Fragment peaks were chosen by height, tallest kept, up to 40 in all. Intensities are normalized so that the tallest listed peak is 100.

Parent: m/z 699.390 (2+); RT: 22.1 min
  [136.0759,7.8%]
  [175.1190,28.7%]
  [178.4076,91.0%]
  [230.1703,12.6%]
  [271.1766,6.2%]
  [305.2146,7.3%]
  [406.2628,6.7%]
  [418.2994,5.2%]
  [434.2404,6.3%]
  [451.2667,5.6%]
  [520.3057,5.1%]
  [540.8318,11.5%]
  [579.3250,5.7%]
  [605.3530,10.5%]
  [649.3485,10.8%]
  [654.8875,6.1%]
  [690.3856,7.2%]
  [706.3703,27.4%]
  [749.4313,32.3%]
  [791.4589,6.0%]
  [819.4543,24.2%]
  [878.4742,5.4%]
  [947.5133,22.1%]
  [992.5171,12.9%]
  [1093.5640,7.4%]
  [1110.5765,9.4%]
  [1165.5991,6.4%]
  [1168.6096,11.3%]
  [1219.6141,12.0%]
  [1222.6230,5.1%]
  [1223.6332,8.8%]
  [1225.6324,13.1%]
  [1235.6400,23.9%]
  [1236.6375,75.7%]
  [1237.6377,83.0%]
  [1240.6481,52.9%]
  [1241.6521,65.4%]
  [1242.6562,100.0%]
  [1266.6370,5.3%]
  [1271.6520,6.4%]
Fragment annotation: 136.0759 is imm Y | 175.1190 is y1 | 271.1766 is y2-NH3 | 305.2146 is whole tag | 406.2628 is b1 | 434.2404 is y3-NH3 | 451.2667 is y3 | 520.3057 is b2 | 579.3250 is y4 | 649.3485 is b3 | 690.3856 is parent-H2O 2+ | 706.3703 is b4 | 749.4313 is y6 | 791.4589 is a5 | 819.4543 is b5 | 878.4742 is y7 | 947.5133 is b6 | 992.5171 is y8 | 1110.5765 is b7
Putative IDs:
1. [+304.2071]-TNEGIQYLR (confident)
Mods: a TMTpro tag on the N-terminus
Calculated mass: 1396.7635 Da
Bond coverage: 8 of 8
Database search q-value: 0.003
Organism: Homo sapiens
Neutral mass: 1396.765 Da
Cleavage: one end was not made by the enzyme

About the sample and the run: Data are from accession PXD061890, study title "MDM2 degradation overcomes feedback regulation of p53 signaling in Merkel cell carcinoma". This sample is of Homo sapiens origin. Protease used: trypsin. For these measurements the instrument was Orbitrap Fusion Lumos and fragmentation was done by HCD.